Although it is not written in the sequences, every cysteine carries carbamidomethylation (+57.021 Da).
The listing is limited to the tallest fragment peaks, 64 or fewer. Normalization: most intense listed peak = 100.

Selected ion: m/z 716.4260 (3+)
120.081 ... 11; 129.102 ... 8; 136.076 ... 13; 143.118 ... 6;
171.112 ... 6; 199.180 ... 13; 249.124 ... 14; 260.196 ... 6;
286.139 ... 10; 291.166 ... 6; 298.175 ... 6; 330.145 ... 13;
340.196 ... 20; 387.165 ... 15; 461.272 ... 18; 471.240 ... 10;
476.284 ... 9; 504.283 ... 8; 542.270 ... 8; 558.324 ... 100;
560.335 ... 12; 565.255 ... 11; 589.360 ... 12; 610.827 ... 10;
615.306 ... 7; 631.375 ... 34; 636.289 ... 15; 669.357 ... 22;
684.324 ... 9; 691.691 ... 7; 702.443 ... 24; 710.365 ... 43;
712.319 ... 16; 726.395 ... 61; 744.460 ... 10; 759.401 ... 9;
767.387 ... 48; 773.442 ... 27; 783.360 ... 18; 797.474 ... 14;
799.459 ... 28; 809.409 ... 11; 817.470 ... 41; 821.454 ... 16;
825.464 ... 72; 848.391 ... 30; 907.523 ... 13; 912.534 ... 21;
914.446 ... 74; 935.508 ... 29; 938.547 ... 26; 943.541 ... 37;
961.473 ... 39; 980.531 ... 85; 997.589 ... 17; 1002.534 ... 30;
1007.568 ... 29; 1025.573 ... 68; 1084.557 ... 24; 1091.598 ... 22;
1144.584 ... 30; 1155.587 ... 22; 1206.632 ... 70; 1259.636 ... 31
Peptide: VMRPLEVISPLLLQPGLSGK (0.90)
Marked peaks:
- 129.102: y1-H2O
- 291.166: y3
- 298.175: int(ISP)
- 461.272: y5
- 504.283: b9-H2O²⁺
- 558.324: y6
- 669.357: y7-NH3
- 702.443: y14-H2O²⁺
- 726.395: b6
- 797.474: a7
- 799.459: y8
- 825.464: b7
- 938.547: b8
- 997.589: a9
- 1007.568: b9-H2O
- 1025.573: b9

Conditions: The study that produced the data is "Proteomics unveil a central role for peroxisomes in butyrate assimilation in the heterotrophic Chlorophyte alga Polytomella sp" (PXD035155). The biological source of the sample is Polytomella sp. SAG 198.80. Sample details: strain: SAG 198.80; material: cells; medium: HBP medium with butyrate (1 gC/L); time: exponential growth phase. Protease used: trypsin. Data acquired on Q Exactive HF.